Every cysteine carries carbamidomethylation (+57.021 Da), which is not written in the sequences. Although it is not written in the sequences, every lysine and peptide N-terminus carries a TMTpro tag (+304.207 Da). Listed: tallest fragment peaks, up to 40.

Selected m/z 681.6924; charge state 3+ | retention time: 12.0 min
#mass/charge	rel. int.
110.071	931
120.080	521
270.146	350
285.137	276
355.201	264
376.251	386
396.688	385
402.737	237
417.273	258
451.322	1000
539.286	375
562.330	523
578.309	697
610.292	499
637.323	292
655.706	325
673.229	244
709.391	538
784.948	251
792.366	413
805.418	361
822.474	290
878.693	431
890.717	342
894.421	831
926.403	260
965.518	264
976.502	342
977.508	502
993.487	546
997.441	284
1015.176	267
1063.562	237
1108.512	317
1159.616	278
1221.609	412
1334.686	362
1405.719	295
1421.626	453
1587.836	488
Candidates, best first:
* AM(diox)VALIDVFHQYSGR | high
Mods: dioxidation on M2; Matched intensity: 39%; Backbone bonds with an ion: 9 of 14; Protein match: Protein S100-B (S100B, P04271); Residues: 7-21; Order not fixed by the main ion series: F9-H10, Q11-R15
Identified fragments:
* 110.071 = H immonium
* 120.080 = F immonium
* 376.251 = b1
* 539.286 = b2
* 610.292 = y5
* 709.391 = b4
* 822.474 = b5
* 894.421 = y7
* 993.487 = y8
* 1108.512 = y9
* 1221.609 = y10
* 1334.686 = y11
* 1405.719 = y12

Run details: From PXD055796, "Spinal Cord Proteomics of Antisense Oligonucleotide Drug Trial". The biological source of the sample is Homo sapiens. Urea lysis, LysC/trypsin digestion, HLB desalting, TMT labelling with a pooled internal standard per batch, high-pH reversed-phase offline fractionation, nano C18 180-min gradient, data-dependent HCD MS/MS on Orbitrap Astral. Sample conditions: run type: fraction series; material: spinal cord tissue; extract: high-pH reversed-phase peptide fraction; fraction: 86. Protein digestion was performed with trypsin. The peptide ions were fragmented by HCD; the mass spectrometer was Orbitrap Astral.